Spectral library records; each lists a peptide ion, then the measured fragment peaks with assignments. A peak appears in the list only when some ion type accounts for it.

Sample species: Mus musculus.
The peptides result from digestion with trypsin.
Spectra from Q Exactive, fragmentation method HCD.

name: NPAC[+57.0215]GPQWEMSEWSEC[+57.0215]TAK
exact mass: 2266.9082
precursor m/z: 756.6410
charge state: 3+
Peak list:
(147.11 8) y(1)
(159.09 100) imm W
(199.07 9) internal SE-H2O
(212.10 10) b(2)
(217.08 12) internal SE
(218.15 9) y(2)
(226.12 6) internal PQ
(283.14 9) b(3)
(316.13 19) internal WE
(319.20 14) y(3)
(426.14 6) b(4)-NH3
(432.68 8) y(7)-NH3^2
(443.17 17) b(4)
(479.23 26) y(4)
(500.19 11) b(5)
(608.27 24) y(5)
(611.26 7) internal PAC[+57.0215]GPQ
(695.30 64) y(6)
(708.27 12) b(7)-NH3
(725.30 61) b(7)
(881.38 70) y(7)
(894.35 9) b(8)-NH3
(911.37 29) b(8)
(992.42 6) y(8)-H2O
(1010.42 22) y(8)
(1023.40 8) b(9)-NH3
(1040.42 36) b(9)
(1097.45 43) y(9)
(1228.49 26) y(10)
(1357.53 7) y(11)
END
Reliability: 98%

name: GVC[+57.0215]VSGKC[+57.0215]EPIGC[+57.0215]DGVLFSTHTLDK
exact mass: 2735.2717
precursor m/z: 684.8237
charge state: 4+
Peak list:
(133.04 78) imm C(cam)
(147.11 13) y(1)
(157.10 34) b(2)
(232.11 75) internal VC[+57.0215]-CO
(260.11 32) internal VC[+57.0215]
(262.14 15) y(2)
(317.13 66) b(3)
(333.09 19) internal GC[+57.0215]D
(347.14 11) internal C[+57.0215]VS
(474.74 16) y(8)^2
(476.27 20) y(4)
(531.28 24) y(9)^2
(543.22 11) internal PIGC[+57.0215]D
(587.29 13) y(16)^3
(609.33 12) y(11)^2
(613.33 19) y(5)
(714.38 20) y(6)
(774.37 17) y(21)^3
(775.37 49) y(14)^2
(801.41 71) y(7)
(880.43 45) y(16)^2
(930.47 11) y(8)-H2O
(948.47 100) y(8)
(977.41 28) b(9)
(1061.56 90) y(9)
(1217.65 17) y(11)
(1332.67 12) y(12)
(1549.72 11) y(14)
END
Reliability: 99%

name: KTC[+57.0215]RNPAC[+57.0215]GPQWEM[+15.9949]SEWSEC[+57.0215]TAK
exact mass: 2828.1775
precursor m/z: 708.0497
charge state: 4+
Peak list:
(159.09 94) imm W
(199.07 13) internal SE-H2O
(217.08 13) internal SE
(218.15 8) y(2)
(277.08 11) internal EM[+15.9949]
(316.13 7) internal WE
(319.20 10) y(3)
(414.71 8) b(7)^2
(432.68 15) y(7)-NH3^2
(441.19 9) y(7)^2
(463.16 5) internal WEM[+15.9949]
(479.22 23) y(4)
(523.24 14) b(9)^2
(571.76 8) b(10)^2
(608.27 19) y(5)
(627.28 11) b(11)-NH3^2
(635.79 100) b(11)^2
(660.32 8) b(5)
(695.30 75) y(6)
(720.31 9) b(12)-NH3^2
(728.83 61) b(12)^2
(784.84 14) b(13)-NH3^2
(793.35 55) b(13)^2
(828.42 5) b(7)
(866.87 17) b(14)^2
(881.38 96) y(7)
(901.38 9) b(15)-H2O^2
(974.90 12) b(16)^2
(975.40 22) b(16)^2 isotope
(1010.42 16) y(8)
(1097.45 28) y(9)
(1244.49 9) y(10)
END
Reliability: 99%